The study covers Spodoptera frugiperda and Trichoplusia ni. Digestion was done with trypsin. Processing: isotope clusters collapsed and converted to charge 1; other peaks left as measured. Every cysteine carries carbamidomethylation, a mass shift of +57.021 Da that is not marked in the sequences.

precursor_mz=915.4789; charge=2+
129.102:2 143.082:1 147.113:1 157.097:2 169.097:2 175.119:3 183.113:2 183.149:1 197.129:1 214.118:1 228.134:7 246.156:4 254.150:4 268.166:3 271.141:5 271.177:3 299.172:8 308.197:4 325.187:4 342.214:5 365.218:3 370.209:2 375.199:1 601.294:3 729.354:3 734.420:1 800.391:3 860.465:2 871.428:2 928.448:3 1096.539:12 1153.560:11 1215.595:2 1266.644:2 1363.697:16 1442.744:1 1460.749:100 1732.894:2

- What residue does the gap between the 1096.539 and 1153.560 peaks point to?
  The peaks are 57.021 apart, matching glycine (G) with residue mass 57.021.

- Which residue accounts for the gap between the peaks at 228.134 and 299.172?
  The separation is 71.038, consistent with alanine (A) at residue mass 71.037.

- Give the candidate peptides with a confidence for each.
  GVAAAPPLGPAGAAGAPEEAR
Estimated probability: 99%

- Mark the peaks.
  129.102	a2
143.082	int. AA
157.097	b2
169.097	int. AP
175.119	y1
214.118	int. AAA
228.134	b3
246.156	y2
268.166	int. PLG
271.141	int. AGAA
271.177	a4
299.172	b4
308.197	int. PPL
342.214	a5
365.218	int. PPLG
370.209	b5
375.199	y3
601.294	y5
729.354	y7
734.420	b9
800.391	y8
871.428	y9
928.448	y10
1096.539	y12
1153.560	y13
1266.644	y14
1363.697	y15
1442.744	y16-H2O
1460.749	y16

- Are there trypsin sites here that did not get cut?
  No missed cleavages.

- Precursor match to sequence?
  The error is 0.0 ppm relative to the theoretical m/z of 915.4789.